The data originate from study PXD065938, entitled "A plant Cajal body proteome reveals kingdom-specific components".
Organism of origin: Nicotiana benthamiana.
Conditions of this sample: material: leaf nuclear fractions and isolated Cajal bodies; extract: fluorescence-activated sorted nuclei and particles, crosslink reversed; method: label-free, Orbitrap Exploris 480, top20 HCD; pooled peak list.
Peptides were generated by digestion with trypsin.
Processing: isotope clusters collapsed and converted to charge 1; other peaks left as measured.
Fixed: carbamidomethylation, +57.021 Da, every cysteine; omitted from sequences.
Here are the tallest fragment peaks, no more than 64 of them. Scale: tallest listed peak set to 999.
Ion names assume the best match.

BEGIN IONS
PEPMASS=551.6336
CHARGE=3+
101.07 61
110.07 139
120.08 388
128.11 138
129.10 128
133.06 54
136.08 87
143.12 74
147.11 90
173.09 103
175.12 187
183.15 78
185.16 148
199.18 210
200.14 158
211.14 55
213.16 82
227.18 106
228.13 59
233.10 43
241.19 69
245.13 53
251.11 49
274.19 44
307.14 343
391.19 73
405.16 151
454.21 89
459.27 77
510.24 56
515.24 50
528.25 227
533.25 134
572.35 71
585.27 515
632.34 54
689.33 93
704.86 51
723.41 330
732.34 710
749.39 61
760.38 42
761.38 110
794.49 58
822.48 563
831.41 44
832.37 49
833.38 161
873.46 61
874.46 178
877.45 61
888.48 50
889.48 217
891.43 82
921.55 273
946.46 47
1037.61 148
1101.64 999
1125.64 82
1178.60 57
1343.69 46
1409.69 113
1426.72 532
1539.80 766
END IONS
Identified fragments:
immonium Q: 101.07
immonium H: 110.07
immonium F: 120.08
y1: 175.12
a2: 199.18
b2: 227.18
y3: 391.19
y4-H2O: 510.24
y4: 528.25
y5: 585.27
y12-H2O^2: 704.86
b6: 723.41
y6: 732.34
a7: 794.49
b7: 822.48
y7: 831.41
b8: 921.55
b10: 1125.64
y12-NH3: 1409.69
y12: 1426.72
y13: 1539.80
Ranking:
1) ILQRPDVVFGHSER: 99%
Mods: none | Chemical formula: C73H117N23O21 | Monoisotopic mass: 1651.8794 Da | Explained intensity: 53% | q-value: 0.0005 | Residues the ladder does not order: Q3-D6, S12-E13